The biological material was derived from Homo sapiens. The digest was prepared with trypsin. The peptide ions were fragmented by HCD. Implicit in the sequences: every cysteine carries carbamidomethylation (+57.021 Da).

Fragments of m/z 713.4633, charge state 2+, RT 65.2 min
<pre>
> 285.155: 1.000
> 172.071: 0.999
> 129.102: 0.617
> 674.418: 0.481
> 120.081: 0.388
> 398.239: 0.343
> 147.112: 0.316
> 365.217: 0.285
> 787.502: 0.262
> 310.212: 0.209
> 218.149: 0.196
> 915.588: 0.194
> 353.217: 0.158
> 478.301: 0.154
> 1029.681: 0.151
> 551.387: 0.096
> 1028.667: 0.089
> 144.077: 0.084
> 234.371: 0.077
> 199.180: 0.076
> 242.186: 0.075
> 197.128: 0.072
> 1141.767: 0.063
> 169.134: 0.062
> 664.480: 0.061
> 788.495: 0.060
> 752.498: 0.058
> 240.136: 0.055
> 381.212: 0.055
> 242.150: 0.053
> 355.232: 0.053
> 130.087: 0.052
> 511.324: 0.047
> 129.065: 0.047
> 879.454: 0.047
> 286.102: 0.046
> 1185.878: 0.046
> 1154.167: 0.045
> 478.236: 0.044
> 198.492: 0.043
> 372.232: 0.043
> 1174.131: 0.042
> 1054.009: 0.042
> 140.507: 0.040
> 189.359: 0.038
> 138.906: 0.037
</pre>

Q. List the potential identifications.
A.
- (carb)-QLILKLPVIFAK, 99%

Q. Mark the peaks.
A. 120.081 F immonium, 129.102 y1-H2O, 130.087 y1-NH3, 144.077 a1, 147.112 y1, 169.134 int. PV-CO, 172.071 b1, 197.128 int. PV, 218.149 y2, 242.186 int. LK, 285.155 b2, 310.212 int. LPV, 365.217 y3, 381.212 b3-NH3, 398.239 b3, 478.301 y4, 511.324 b4, 674.418 y6, 752.498 b6, 787.502 y7, 915.588 y8, 1141.767 y10

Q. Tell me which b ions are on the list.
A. b1, b2, b3, b4 and b6.